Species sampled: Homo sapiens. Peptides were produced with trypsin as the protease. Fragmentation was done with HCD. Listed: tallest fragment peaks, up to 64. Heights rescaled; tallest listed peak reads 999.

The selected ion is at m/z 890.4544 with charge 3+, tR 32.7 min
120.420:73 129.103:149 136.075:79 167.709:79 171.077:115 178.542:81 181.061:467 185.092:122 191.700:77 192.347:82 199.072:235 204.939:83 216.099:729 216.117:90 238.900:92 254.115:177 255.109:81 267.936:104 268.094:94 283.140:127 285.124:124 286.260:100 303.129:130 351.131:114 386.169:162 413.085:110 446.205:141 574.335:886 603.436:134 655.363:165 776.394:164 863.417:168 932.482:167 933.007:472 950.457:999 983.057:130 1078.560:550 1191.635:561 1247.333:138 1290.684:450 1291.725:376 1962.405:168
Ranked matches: {"SQSTTSDVPANYKVIKSSSDAQLSR": "highly likely"}
PTMs: none | Elemental formula: C111H185N33O43 | Monoisotopic mass: 2668.3304 Da | Error: +4.1 ppm | Bond coverage: 10 of 24 | Protein match: TBC1 domain family member 22B (TBC1D22B, Q9NU19) | Protein positions: 114-138 | Species: Homo sapiens | Stretches of unproven order: S1-Q2, T4-V8, P9-K13, S19-D20, A21-R25
Fragment annotation: 950.457 y(9) | 574.335 y(5) | 216.099 b(2) | 1191.635 y(11) | 1078.560 y(10) | 1290.684 y(12) | 199.072 b(2)-NH3 | 863.417 y(8) | 932.482 y(17)^2+ | 776.394 y(7) | 386.169 b(4)-H2O | 446.205 int(PANY) | 303.129 b(3) | 283.140 int(PAN) | 285.124 b(3)-H2O | 136.075 imm(Y)